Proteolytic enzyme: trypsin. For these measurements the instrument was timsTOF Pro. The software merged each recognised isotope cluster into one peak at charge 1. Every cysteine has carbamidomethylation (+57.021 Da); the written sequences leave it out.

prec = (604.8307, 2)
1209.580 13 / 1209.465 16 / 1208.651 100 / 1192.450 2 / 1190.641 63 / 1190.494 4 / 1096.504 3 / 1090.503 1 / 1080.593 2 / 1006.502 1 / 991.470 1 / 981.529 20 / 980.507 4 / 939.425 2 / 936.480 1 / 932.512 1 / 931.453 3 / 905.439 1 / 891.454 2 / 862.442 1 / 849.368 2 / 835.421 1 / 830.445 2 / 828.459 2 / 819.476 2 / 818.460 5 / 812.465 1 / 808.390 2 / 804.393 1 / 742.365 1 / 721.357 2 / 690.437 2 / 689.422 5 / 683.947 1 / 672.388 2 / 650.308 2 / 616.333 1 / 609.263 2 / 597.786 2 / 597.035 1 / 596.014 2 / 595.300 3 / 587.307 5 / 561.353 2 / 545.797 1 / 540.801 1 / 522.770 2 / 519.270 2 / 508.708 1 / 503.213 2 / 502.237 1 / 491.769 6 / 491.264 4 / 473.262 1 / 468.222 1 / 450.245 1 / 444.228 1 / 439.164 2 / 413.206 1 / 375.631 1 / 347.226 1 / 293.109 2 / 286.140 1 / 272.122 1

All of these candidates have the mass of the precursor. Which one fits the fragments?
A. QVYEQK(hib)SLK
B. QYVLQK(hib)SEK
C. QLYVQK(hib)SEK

Answer: A

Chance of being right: 0.90
Peak labels: 347.23 [y3+], 491.26 [y7++], 502.24 [b4-H2O+], 503.21 [b4-NH3+], 522.77 [b8-H2O++], 540.80 [y8++], 561.35 [y4+], 672.39 [y5-NH3+], 689.42 [y5+], 818.46 [y6+], 862.44 [b6+], 931.45 [b7-H2O+], 981.53 [y7+], 1080.59 [y8+], 1208.65 [precursor+]